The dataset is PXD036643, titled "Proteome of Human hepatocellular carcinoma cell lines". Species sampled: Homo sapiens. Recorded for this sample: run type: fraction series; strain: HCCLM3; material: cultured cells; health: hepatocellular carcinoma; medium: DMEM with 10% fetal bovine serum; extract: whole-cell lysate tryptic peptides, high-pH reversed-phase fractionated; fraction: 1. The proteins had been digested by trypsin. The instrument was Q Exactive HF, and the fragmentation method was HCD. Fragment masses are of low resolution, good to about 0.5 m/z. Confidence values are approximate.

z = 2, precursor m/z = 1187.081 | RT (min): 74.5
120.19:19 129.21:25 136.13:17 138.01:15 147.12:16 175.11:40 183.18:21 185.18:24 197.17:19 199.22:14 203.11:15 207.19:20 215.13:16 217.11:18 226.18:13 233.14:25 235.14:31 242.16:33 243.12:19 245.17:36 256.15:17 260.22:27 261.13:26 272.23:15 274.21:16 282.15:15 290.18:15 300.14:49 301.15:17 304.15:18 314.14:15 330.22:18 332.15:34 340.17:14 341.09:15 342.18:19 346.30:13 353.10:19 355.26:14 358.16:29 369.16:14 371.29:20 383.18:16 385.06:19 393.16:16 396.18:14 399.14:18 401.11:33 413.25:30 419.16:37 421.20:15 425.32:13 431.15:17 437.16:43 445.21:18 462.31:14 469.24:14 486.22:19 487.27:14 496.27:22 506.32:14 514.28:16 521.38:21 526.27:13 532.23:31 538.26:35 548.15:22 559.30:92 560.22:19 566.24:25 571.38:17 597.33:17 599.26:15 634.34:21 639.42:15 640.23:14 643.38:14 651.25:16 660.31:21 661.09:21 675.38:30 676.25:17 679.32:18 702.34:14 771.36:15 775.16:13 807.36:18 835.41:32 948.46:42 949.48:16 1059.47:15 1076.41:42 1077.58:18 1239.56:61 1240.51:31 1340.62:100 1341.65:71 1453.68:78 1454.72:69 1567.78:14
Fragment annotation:
175.11  y1 +R
274.21  y2 +V
538.26  y4 +TY
675.38  y5 +H
835.41  y6 +C[Carbamidomethyl]
948.46  y7 +L
1076.41  y8 +Q
1239.56  y9 +Y
1340.62  y10 +T
1453.68  y11 +L
235.14  b2 +FS
566.24  b5 +SDE
679.32  b6 +L
807.36  b7 +Q
256.15  y2-18
1059.47  y8-17
217.11  b2-18
304.15  b3-18
548.15  b5-18
207.19  a2
651.25  a6
419.16  b4-18 or y3-18
437.16  b4 or y3
136.13  immonium Y
676.25  y5 13C
949.48  y7 13C
1077.58  y8 13C
1240.51  y9 13C
1341.65  y10 13C
1454.72  y11 13C
Candidate sequences:
1) FSSDELQILTYQLC[Carbamidomethyl]HTYVR [99%]
Modifications: carbamidomethylation on C14
Formula: C106H161N27O33S
Share of listed intensity explained: 42%
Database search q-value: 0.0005
Protein's organism: Homo sapiens
Residues the ladder does not order: F1-S2, S3-E5, T16-Y17